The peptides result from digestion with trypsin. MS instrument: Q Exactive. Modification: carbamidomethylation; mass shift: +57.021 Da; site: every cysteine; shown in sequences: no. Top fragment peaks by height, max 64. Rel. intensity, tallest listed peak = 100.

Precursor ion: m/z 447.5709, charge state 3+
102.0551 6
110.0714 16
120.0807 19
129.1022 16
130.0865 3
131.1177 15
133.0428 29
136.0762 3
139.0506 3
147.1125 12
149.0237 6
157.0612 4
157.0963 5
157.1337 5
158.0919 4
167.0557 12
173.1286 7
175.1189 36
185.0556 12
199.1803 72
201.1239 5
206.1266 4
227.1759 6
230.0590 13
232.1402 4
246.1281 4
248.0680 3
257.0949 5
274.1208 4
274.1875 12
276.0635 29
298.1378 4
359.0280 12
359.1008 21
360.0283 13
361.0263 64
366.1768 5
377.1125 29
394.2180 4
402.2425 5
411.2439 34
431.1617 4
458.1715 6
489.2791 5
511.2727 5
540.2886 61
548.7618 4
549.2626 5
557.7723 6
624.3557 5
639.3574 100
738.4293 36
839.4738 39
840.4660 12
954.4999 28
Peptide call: LLCDTVVEHVR, probability 0.99
Modified residues: only the fixed ones
Molecular formula: C57H97N17O18S
Error: -0.7 ppm
Intensity explained: 69%
Bond coverage: 9 of 10
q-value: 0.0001
Fragment annotation: 102.0551 -> Imm-E, 110.0714 -> Imm-H, 133.0428 -> Imm-C(cam), 158.0919 -> y1-NH3, 173.1286 -> internal-TV-CO, 175.1189 -> y1, 199.1803 -> a2, 201.1239 -> internal-TV, 206.1266 -> y3++, 227.1759 -> b2, 246.1281 -> internal-LC-CO, 248.0680 -> internal-CD-CO, 274.1208 -> internal-LC, 274.1875 -> y2, 276.0635 -> internal-CD, 359.1008 -> internal-CDT-H2O, 366.1768 -> internal-VEH, 377.1125 -> internal-CDT, 394.2180 -> y3-NH3, 411.2439 -> y3, 540.2886 -> y4, 548.7618 -> y9-H2O++, 549.2626 -> y9-H2O++ 13C, 557.7723 -> y9++, 639.3574 -> y5, 738.4293 -> y6, 839.4738 -> y7, 954.4999 -> y8